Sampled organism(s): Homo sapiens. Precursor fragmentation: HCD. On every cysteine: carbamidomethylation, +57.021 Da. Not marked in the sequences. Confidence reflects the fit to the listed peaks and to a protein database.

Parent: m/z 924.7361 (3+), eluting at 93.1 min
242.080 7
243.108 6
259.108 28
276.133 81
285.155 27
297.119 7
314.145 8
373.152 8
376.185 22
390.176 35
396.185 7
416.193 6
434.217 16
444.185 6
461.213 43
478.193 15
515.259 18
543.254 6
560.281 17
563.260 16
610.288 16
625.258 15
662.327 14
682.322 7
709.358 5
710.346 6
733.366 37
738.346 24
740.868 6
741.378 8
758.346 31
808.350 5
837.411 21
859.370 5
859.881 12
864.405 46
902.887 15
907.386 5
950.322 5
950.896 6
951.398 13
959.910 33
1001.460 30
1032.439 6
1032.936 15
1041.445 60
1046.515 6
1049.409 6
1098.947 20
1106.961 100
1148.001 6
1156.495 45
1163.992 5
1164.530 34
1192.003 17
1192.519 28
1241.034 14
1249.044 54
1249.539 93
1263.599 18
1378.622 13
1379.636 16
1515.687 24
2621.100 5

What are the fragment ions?
243.108: QN internal
259.108: b2-NH3
276.133: b2
285.155: NAV internal
314.145: QNA internal
373.152: b3-NH3
390.176: b3
416.193: NAVM internal
434.217: y3
444.185: b4-NH3
461.213: b4
543.254: b5-NH3
560.281: b5
563.260: y4
662.327: y5
733.366: y6
758.346: y12++
859.370: y14++
864.405: y7
902.887: y15++
950.896: y16-H2O++
951.398: b8-NH3
959.910: y16++
1001.460: y8
1032.439: y17-H2O++
1032.936: y17-NH3++
1041.445: y17++
1106.961: y18++
1156.495: y19++
1164.530: y9
1192.003: y20++
1249.044: y21++
1249.539: y21++ isotope
1263.599: y10
1378.622: y11
1379.636: y11 isotope
1515.687: y12

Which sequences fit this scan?
FQNAVMYNSSDHDVYHMAVEMQR
Posterior probability: 99%

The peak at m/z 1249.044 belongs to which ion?
You are looking at y21++ at m/z 1249.044, which corresponds to the last 21 residues (NAVMYNSSDHDVYHMAVEMQR), charge 2+.

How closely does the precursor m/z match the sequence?
theoretical_mz=924.7370; error=-0.9 ppm.

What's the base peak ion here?
You are looking at y18++ at m/z 1106.961, which corresponds to the last 18 residues (MYNSSDHDVYHMAVEMQR), charge 2+.